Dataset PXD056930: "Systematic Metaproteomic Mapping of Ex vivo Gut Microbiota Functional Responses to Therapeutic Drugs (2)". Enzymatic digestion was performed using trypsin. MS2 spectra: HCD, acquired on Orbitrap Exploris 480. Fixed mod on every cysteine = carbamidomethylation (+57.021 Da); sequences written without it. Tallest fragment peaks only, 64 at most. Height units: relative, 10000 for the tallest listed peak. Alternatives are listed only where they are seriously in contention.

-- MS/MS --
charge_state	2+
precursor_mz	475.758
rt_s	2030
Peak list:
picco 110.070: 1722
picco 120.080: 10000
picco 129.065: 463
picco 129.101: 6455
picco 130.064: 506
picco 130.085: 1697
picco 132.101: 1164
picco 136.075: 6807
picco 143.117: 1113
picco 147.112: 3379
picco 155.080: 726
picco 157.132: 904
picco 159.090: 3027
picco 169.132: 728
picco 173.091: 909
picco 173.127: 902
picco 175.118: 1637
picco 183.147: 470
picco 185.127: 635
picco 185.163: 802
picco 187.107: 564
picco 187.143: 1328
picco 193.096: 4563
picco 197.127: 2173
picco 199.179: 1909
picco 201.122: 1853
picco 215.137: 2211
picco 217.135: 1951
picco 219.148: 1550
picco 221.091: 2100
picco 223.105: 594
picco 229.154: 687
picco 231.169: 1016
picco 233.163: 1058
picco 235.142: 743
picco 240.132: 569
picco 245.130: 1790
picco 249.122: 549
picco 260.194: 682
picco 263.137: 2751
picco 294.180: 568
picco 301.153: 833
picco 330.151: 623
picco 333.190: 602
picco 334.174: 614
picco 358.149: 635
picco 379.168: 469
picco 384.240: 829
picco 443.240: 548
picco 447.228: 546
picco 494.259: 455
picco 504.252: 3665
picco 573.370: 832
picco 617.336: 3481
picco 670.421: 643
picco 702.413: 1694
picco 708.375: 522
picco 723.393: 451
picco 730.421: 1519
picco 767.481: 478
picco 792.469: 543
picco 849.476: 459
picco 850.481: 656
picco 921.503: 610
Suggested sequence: GYLIGGGWK - high, 99%
Mods: none; Chemical formula: C46H67N11O11; Explained intensity: 40%; Cleavages seen: 6 of 8; Measured neutral mass: 949.501 Da
Ion assignments:
- 129.101: y1-H2O
- 130.085: y1-NH3
- 136.075: Imm-Y
- 147.112: y1
- 159.090: Imm-W
- 193.096: a2
- 221.091: b2
- 333.190: y2
- 334.174: b3
- 358.149: int GGGW
- 447.228: y4
- 504.252: y5
- 617.336: y6
- 730.421: y7